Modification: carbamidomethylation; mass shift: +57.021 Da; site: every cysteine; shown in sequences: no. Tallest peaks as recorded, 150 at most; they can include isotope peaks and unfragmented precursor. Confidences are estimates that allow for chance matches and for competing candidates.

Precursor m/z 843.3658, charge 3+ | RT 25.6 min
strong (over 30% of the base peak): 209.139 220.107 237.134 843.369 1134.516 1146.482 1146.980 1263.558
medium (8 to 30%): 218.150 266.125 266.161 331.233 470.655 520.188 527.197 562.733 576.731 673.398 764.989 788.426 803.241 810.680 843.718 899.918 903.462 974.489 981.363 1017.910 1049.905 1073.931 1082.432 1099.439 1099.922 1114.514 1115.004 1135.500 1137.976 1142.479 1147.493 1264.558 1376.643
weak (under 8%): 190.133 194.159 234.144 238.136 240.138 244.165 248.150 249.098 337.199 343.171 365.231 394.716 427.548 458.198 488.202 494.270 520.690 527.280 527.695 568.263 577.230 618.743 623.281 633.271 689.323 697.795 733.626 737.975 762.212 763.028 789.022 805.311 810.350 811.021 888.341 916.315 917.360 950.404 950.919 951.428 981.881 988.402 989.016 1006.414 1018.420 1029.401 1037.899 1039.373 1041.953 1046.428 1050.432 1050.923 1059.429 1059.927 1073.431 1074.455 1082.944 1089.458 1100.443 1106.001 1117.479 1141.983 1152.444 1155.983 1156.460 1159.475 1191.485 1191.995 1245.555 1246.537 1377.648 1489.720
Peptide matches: {"[Acetyl]-HTECCHGDLLECADDRADLAK": 0.90}
Modifications: acetylation on the N-terminus
Chemical formula: C100H158N32O39S3
Calculated monoisotopic mass: 2527.0526 Da
Bond coverage: 12 of 20
Protein's organism: Homo sapiens
Observed mass: 2527.076 Da
Fragment matches:
218.150	y2
331.233	y3
673.398	y6
337.199	y6++
788.426	y7
394.716	y7++
903.462	y8
974.489	y9
1134.516	y10
1263.558	y11
1376.643	y12
1489.720	y13
899.918	y16++
1099.439	b18++
1191.485	b20++
1117.479	y10-NH3
1245.555	y11-H2O
1246.537	y11-NH3
623.281	y11-H2O++
343.171	int. DRA
458.198	int. ADDR
1191.995	b20++ isotope
1264.558	y11 isotope
1377.648	y12 isotope

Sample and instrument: Taxon: Homo sapiens. Peptides were fragmented with HCD.